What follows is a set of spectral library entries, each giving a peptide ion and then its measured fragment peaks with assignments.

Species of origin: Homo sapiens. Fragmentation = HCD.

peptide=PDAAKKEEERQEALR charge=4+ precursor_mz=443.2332
x=110.071 y=0.12
x=112.086 y=0.04 (imm R-NH3)
x=115.086 y=0.08
x=129.102 y=0.97
x=130.086 y=0.05
x=136.075 y=0.04
x=147.113 y=0.10
x=158.092 y=0.04 (y1-NH3)
x=159.076 y=0.21 (internal-DA-CO)
x=159.113 y=0.06
x=175.119 y=0.25 (y1)
x=185.092 y=0.17 (a2)
x=187.071 y=0.20 (internal-DA)
x=187.107 y=0.07
x=200.139 y=0.15 (internal-AK)
x=213.086 y=0.21 (b2)
x=225.097 y=0.06
x=241.081 y=0.04
x=257.196 y=0.07 (internal-KK)
x=258.107 y=0.04 (internal-QE)
x=260.196 y=0.06
x=284.124 y=0.17 (b3)
x=288.202 y=0.04 (y2)
x=306.179 y=0.05 (b6++)
x=340.150 y=0.05
x=355.159 y=0.06 (b4)
x=359.239 y=0.11 (y3)
x=386.723 y=0.11 (y6++)
x=393.866 y=0.04
x=399.541 y=0.04
x=424.218 y=0.06
x=424.551 y=0.06
x=430.222 y=0.05
x=433.232 y=0.04
x=438.980 y=0.07 (p-NH3++++)
x=451.245 y=0.31 (y7++)
x=466.915 y=0.06
x=470.272 y=0.05 (y4-H2O)
x=472.590 y=0.24 (y11+++)
x=496.267 y=0.15 (y12+++)
x=496.603 y=0.17 (y12+++ isotope)
x=513.944 y=0.05
x=514.296 y=0.04
x=515.765 y=0.28 (y8++)
x=519.948 y=0.31 (y13+++)
x=523.276 y=0.05
x=529.266 y=0.04
x=552.286 y=0.06
x=552.617 y=0.23
x=558.291 y=0.69 (y14+++)
x=571.284 y=0.10 (y9-H2O++)
x=580.287 y=1.00 (y9++)
x=598.355 y=0.10
x=616.342 y=0.08 (y5)
x=624.278 y=0.07
x=635.822 y=0.10 (y10-NH3++)
x=643.336 y=0.04
x=644.334 y=0.96 (y10++)
x=693.334 y=0.05
x=697.423 y=0.04
x=699.870 y=0.05 (y11-NH3++)
x=708.381 y=0.34 (y11++)
x=735.389 y=0.05 (y12-NH3++)
x=743.899 y=0.20 (y12++)
Assignment confidence: 0.99

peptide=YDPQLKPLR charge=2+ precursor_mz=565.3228
x=111.117 y=0.02
x=121.101 y=0.02
x=123.117 y=0.06
x=129.102 y=0.02
x=135.117 y=0.04
x=136.076 y=0.07 (imm Y)
x=137.132 y=0.03
x=143.646 y=0.02
x=149.132 y=0.02
x=152.304 y=0.02
x=157.134 y=0.05
x=172.259 y=0.03
x=175.119 y=0.06 (y1)
x=200.600 y=0.02
x=226.118 y=0.21
x=230.630 y=0.02
x=233.092 y=0.03
x=237.222 y=0.02
x=242.184 y=0.03
x=250.987 y=0.13
x=251.103 y=0.04 (a2)
x=264.269 y=0.07
x=272.970 y=0.14
x=279.098 y=0.04 (b2)
x=282.279 y=0.04
x=287.139 y=0.03
x=288.202 y=0.03 (y2)
x=292.297 y=0.03
x=311.258 y=0.15
x=315.196 y=0.05
x=323.919 y=0.07
x=332.918 y=0.60
x=333.914 y=0.04
x=339.201 y=0.04 (internal-PQL)
x=368.745 y=0.06
x=369.234 y=0.03 (y6-NH3++)
x=371.249 y=0.03
x=377.588 y=0.03
x=385.256 y=0.18 (y3)
x=408.758 y=0.05
x=422.137 y=0.04
x=423.144 y=0.04
x=426.277 y=1.00 (y7++)
x=437.161 y=0.05
x=451.175 y=0.06
x=465.189 y=0.05
x=483.792 y=0.07 (y8++)
x=488.318 y=0.04
x=502.079 y=0.07
x=513.353 y=0.17 (y4)
x=535.268 y=0.60
x=537.285 y=0.19
x=546.887 y=0.18
x=547.468 y=0.05
x=547.926 y=0.28
x=555.886 y=0.36
x=587.385 y=0.07
x=626.437 y=0.32 (y5)
x=658.427 y=0.14
x=692.935 y=0.04
x=729.458 y=0.11
x=754.493 y=0.07 (y6)
x=843.504 y=0.05
x=851.537 y=0.20 (y7)
Assignment confidence: 0.99